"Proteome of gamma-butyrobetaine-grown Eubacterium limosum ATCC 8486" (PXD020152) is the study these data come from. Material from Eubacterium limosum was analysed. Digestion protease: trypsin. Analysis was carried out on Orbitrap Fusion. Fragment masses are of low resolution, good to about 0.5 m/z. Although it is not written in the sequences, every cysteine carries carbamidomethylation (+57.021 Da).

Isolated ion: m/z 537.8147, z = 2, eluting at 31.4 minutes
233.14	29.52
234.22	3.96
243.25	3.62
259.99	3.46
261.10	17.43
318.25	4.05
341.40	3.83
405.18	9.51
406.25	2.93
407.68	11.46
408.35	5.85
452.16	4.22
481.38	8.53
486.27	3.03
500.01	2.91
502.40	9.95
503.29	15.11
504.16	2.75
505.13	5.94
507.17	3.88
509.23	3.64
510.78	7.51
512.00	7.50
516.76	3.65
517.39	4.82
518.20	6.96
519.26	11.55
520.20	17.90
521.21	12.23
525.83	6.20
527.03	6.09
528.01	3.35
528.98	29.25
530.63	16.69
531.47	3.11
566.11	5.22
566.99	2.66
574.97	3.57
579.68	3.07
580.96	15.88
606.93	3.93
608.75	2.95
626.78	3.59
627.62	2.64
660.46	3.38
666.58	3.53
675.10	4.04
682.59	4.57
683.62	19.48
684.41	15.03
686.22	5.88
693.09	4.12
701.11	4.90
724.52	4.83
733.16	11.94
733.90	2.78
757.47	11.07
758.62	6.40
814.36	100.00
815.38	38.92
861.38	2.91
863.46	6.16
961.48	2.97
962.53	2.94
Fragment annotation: a2 = 233.14, b2 = 261.10, b3 = 318.25, y8 2+ = 407.68, y9 2+ = 481.38, parent-H2O 2+ = 528.98, y6 = 660.46, y7 = 757.47, y7 13C = 758.62, y8 = 814.36, y9 = 961.48
First choice: LFGPTELGLK, firm
Modifications: none
Elemental formula: C51H83N11O14
Error: +2.6 ppm
From protein: Uncharacterized protein (B2M23_08560, A0AAC9QTY7)
Species: Eubacterium limosum
Observed mass: 1073.615 Da